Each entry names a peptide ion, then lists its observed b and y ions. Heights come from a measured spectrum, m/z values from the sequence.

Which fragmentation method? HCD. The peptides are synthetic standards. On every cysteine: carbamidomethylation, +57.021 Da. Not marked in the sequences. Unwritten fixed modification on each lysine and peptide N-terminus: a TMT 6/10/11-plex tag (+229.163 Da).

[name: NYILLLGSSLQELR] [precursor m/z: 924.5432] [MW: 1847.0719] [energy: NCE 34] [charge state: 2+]
[175.119]=39.0 (y1)
[288.203]=55.0 (y2)
[344.213]=56.0 (b1)
[507.276]=93.0 (b2)
[620.361]=100.0 (b3)
[733.445]=93.0 (b4)
[745.420]=9.0 (y6)
[832.452]=15.0 (y7)
[846.529]=94.0 (b5)
[889.474]=75.0 (y8)
[959.613]=45.0 (b6)
[1002.558]=62.0 (y9)
[1016.634]=22.0 (b7)
[1103.666]=9.0 (b8)
[1115.642]=52.0 (y10)
[1228.726]=73.0 (y11)
[1341.810]=41.0 (y12)
[1504.873]=29.0 (y13)
[1560.883]=9.0 (b12)
$$$$

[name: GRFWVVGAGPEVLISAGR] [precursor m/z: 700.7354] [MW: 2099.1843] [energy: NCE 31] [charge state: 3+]
[222.150]=7.0 (b2++)
[232.140]=5.0 (y2)
[295.684]=6.0 (b3++)
[303.178]=11.0 (y3)
[388.724]=9.0 (b4++)
[390.210]=37.0 (y4)
[438.258]=37.0 (b5++)
[471.274]=41.0 (y9++)
[487.792]=55.0 (b6++)
[499.785]=12.0 (y10++)
[503.294]=45.0 (y5)
[516.303]=41.0 (b7++)
[535.304]=6.0 (y11++)
[551.822]=63.0 (b8++)
[563.814]=5.0 (y12++)
[580.332]=78.0 (b9++)
[613.349]=8.0 (y13++)
[616.378]=74.0 (y6)
[628.859]=5.0 (b10++)
[693.380]=100.0 (b11++)
[715.446]=53.0 (y7)
[742.914]=93.0 (b12++)
[799.456]=76.0 (b13++)
[844.489]=19.0 (y8)
[855.998]=29.0 (b14++)
[875.509]=22.0 (b5)
[899.514]=15.0 (b15++)
[935.033]=8.0 (b16++)
[941.541]=57.0 (y9)
[963.544]=20.0 (b17++)
[974.577]=20.0 (b6)
[998.563]=64.0 (y10)
[1031.599]=11.0 (b7)
[1069.600]=19.0 (y11)
[1102.636]=26.0 (b8)
[1126.621]=72.0 (y12)
[1159.657]=29.0 (b9)
[1225.690]=26.0 (y13)
[1324.758]=6.0 (y14)
[1510.838]=5.0 (y15)
$$$$

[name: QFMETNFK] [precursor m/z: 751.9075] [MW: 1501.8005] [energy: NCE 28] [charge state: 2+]
[358.229]=100.0 (b1)
[376.276]=33.3 (y1)
[505.297]=33.3 (b2)
[738.435]=33.3 (y4)
[765.380]=33.3 (b4)
$$$$

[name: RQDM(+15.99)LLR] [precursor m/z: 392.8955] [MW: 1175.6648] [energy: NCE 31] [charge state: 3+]
[175.119]=36.0 (y1)
[193.639]=9.0 (b1++)
[201.147]=2.0 (y3++)
[257.669]=4.0 (b2++)
[288.203]=23.0 (y2)
[315.182]=100.0 (b3++)
[388.700]=9.0 (b4++)
[401.287]=21.0 (y3)
[445.242]=9.0 (b5++)
[501.784]=5.0 (b6++)
[548.323]=10.0 (y4)
[663.349]=1.0 (y5)
$$$$